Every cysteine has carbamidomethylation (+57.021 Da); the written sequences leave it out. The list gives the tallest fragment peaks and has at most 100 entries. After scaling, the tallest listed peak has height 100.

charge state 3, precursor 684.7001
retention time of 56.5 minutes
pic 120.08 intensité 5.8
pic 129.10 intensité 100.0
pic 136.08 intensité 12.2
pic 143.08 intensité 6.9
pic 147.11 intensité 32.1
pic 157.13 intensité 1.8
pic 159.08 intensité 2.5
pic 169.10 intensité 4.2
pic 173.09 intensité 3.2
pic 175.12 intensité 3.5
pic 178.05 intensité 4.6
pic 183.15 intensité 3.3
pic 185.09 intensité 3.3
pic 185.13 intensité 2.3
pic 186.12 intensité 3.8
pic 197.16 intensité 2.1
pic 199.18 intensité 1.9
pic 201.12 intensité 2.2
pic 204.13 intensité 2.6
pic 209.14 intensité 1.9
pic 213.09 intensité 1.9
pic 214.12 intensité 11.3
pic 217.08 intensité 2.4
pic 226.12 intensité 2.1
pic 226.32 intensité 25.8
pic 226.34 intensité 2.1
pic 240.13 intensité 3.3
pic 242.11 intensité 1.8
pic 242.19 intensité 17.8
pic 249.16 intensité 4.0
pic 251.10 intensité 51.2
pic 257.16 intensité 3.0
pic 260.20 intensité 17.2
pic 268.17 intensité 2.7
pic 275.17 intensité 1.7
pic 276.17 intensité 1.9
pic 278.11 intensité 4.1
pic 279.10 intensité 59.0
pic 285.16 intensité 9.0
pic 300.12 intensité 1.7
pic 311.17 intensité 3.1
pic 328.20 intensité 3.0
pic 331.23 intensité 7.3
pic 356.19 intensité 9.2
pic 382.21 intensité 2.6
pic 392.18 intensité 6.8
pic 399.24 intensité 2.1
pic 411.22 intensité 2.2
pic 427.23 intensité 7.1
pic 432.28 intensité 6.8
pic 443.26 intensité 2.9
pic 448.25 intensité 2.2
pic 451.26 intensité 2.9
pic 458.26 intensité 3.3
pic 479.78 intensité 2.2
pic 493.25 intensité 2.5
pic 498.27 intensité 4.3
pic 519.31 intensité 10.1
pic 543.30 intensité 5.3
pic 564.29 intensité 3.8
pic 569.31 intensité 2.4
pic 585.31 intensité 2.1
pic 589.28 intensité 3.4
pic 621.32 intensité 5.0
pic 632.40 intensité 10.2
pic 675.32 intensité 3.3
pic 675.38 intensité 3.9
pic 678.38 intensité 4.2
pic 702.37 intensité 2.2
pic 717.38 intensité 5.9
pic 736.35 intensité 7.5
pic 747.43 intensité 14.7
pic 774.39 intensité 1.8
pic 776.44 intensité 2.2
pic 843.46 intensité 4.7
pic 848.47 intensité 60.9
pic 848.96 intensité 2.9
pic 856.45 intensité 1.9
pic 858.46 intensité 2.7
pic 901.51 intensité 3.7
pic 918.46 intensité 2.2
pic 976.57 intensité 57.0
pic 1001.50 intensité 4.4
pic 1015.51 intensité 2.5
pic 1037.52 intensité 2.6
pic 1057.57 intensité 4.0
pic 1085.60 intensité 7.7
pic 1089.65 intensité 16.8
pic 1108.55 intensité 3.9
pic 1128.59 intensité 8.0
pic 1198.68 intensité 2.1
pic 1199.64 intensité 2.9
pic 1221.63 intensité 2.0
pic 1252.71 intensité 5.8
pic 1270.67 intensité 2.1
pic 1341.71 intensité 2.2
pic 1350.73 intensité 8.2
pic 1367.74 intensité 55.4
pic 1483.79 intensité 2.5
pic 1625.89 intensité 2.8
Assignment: AAAAAAAAAAAAAAGAAGKETPAAGK (fairly high, 90%)
PTMs: none
Calculated mass: 2051.0760 Da
Explained intensity: 27%
Cleavages seen: 17 of 25
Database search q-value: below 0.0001
Source protein: Solute carrier family 12 member 2 (Slc12a2, E9PTX9)
Species: Rattus norvegicus
Measured neutral mass: 2051.078 Da
Order not fixed by the main ion series: G15-A17, G18-T21, P22-A23
Marked peaks: 129.10 y1-H2O+, 143.08 b2+, 147.11 y1+, 186.12 a3+, 204.13 y2+, 214.12 b3+, 257.16 y3-H2O+, 275.17 y3+, 285.16 b4+, 328.20 y4-H2O+, 356.19 b5+, 399.24 a6+, 427.23 b6+, 443.26 y5+, 498.27 b7+, 569.31 b8+, 848.96 y21++, 858.46 y9+, 1057.57 y12+, 1128.59 y13+, 1199.64 y14+, 1270.67 y15+, 1341.71 y16+, 1483.79 y18+

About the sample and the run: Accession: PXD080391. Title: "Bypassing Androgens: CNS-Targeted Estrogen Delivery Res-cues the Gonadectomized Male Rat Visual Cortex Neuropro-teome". Material from Rattus norvegicus was analysed. Recorded for this sample: strain: Brown Norway; material: visual cortex. The digestion used trypsin. Instrument | Orbitrap Exploris 480.